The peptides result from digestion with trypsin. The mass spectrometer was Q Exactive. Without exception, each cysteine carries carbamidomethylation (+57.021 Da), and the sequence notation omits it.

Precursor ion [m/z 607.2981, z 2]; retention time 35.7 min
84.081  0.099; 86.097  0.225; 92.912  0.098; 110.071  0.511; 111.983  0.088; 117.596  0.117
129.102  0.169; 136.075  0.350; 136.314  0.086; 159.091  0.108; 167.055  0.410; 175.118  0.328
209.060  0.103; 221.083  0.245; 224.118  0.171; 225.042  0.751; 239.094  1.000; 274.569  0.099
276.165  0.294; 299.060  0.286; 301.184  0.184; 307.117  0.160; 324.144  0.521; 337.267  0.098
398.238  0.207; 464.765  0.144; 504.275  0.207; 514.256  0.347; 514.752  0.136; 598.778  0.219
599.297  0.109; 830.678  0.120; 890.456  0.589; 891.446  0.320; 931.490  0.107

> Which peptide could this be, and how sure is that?
WHGLTDVETR (99%)

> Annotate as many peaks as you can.
86.097,L/I immonium
110.071,H immonium
159.091,W immonium
175.118,y1
276.165,y2
324.144,b2
504.275,y4
514.256,y9²⁺
598.778,precursor-NH3²⁺
890.456,y8

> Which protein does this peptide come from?
Lysine--tRNA ligase (lysU, A0A0K2GCL3), residues 146 to 155.

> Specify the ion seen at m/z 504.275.
The ion y4 gives the peak at m/z 504.275; it corresponds to the last 4 residues (VETR), charge 1+.

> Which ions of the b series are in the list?
b2.